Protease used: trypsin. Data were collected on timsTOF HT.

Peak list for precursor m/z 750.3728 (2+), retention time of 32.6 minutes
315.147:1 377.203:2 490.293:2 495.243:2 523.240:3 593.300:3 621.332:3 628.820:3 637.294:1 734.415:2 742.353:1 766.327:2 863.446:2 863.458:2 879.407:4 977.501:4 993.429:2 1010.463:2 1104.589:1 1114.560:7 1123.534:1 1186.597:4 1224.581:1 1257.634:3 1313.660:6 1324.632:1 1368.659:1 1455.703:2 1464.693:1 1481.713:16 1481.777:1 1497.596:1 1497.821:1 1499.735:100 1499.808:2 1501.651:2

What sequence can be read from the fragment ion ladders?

The precursor is at m/z 750.3728, its charge is 2+, and its neutral mass is 1498.731 Da.

From the C-terminus, the y series, with water plus one proton (19.018) as its origin:
y ion 377.203: +358.185 = an unassigned stretch
y ion 490.293: +113.090 = L/I
y ion 621.332: +131.039 = M
y ion 734.415: +113.083 = L/I
y ion 863.458: +129.043 = E
y ion 977.501: +114.043 = N
y ion 1114.560: +137.059 = H
y ion 1313.660: +199.100 = a gap that could be A + Q
From the final y ion to the whole peptide (MH+): 186.08 = W

Take a proton (1.007) as the start and read the b series from the N-terminus:
b ion 315.147: +314.140 = a gap that could be Q + W
b ion 523.240: +208.093 = a gap that could be A + H
b ion 637.294: +114.054 = N
b ion 766.327: +129.033 = E
b ion 879.407: +113.080 = L/I
b ion 1010.463: +131.056 = M
b ion 1123.534: +113.071 = L/I
b ion 1224.581: +101.047 = T
What is left from the last b ion to MH+ less water: 257.15 = a gap that could be E + K, or R + T

Joining the ladders at b 315.147 and y 1313.660: 128.06 = a gap that could be Q, or A + G
Joining the ladders at b 315.147 and y 1114.560: 71.04 = A

These steps get as far as W[128.06]AHNELMLT[257.15], leaving the gaps open. L stands for leucine or isoleucine, which have the same mass.

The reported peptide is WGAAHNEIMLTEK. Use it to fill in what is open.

128.06 Da is GA, whose residues add up to 128.059.
257.15 Da is EK, whose residues add up to 257.138.
Whole peptide: calculated 1498.724 Da, measured 1498.731.

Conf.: confident
Peak labels: b3 (315.147); y3 (377.203); y4 (490.293); b5 (523.240); y10++ (593.300); y5 (621.332); y11++ (628.820); b6 (637.294); y6 (734.415); b7 (766.327); y7 (863.458); b8 (879.407); y8 (977.501); b9-NH3 (993.429); b9 (1010.463); y9 (1114.560); b10 (1123.534); b11 (1224.581); y12 (1313.660); prec (1499.735)